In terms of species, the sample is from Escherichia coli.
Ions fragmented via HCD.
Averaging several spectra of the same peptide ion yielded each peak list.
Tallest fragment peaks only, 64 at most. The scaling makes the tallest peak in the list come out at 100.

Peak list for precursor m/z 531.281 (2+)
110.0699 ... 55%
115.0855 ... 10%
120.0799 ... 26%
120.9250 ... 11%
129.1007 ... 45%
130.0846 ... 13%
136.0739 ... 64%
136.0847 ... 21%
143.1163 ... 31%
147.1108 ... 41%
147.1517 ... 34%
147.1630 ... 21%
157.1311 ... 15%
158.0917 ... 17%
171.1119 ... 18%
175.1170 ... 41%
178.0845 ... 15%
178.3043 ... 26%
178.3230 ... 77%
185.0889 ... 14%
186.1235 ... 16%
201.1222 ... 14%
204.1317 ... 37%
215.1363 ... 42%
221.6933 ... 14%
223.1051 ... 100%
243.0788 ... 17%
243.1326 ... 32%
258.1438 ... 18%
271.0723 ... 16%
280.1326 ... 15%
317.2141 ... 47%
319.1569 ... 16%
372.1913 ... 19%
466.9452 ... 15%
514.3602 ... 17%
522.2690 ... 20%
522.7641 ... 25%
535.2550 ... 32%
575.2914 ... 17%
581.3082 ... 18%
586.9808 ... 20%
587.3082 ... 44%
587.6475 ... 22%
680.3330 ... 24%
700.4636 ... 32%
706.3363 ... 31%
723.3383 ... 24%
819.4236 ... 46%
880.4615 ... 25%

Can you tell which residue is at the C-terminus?
The residue is lysine (K).

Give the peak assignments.
147.1108: y1 +K, 317.2141: y3 +VA, 575.2914: y5 +EE, 706.3363: y6 +M, 819.4236: y7 +L, 243.1326: b2 +LE, 129.1007: y1-H2O, 130.0846: y1-NH3, 201.1222: y2-NH3, 215.1363: a2, 522.2690: precursor-H2O 2+, 522.7641: precursor-NH3 2+

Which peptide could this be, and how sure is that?
LELMEEVAK, probability 99%

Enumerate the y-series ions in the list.
y1, y3, y5, y6 and y7.

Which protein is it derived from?
Isoleucine--tRNA ligase (ileS, P00956), residues 490 to 498.

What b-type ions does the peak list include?
b2.

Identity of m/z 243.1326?
Ion: b2. m/z: 243.1326. Corresponds to the first 2 residues (LE), charge 1+.